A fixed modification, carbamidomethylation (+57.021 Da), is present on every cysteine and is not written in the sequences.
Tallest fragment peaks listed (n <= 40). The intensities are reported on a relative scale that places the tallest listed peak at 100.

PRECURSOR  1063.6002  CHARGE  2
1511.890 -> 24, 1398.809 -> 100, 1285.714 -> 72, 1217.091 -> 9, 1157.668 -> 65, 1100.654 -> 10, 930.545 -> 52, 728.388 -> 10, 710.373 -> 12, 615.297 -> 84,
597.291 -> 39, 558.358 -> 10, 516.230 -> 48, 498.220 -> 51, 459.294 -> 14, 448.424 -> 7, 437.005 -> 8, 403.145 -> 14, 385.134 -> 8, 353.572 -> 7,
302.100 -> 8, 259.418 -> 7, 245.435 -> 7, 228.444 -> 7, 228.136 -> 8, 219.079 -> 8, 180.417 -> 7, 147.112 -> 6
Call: DGETLVIIGAGGLGLMAVQIAK
Posterior probability: 0.99
Other contenders: none found
Modifications: none; Molecular formula: C94H164N24O29S; Precursor mass error: +2.0 ppm; Share of listed intensity explained: 91%; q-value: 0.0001; Organism: Nitrososphaera viennensis; Precursor neutral mass: 2125.186 Da; Residues whose order the peaks leave open: D1-E3, G9-A10, G12-L13, G14-A17, Q19-A21
What each peak is: {"147.112": "y1", "228.136": "int. VQ", "302.100": "b3", "385.134": "b4-H2O", "403.145": "b4", "459.294": "y4", "498.220": "b5-H2O", "516.230": "b5", "558.358": "y5", "597.291": "b6-H2O", "615.297": "b6", "710.373": "b7-H2O", "728.388": "b7", "930.545": "y9", "1100.654": "y11", "1157.668": "y12", "1285.714": "y14", "1398.809": "y15", "1511.890": "y16"}

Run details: The sample is from Nitrososphaera viennensis EN76. Conditions of this sample: strain: EN76; material: cells; treatment: copper limitation (TETA chelator); time: 13 days; extract: TRIzol protein extract. The protease here was trypsin. The peptides were measured on Q Exactive Plus. Charge deconvolution was applied to those fragments whose charge was readable.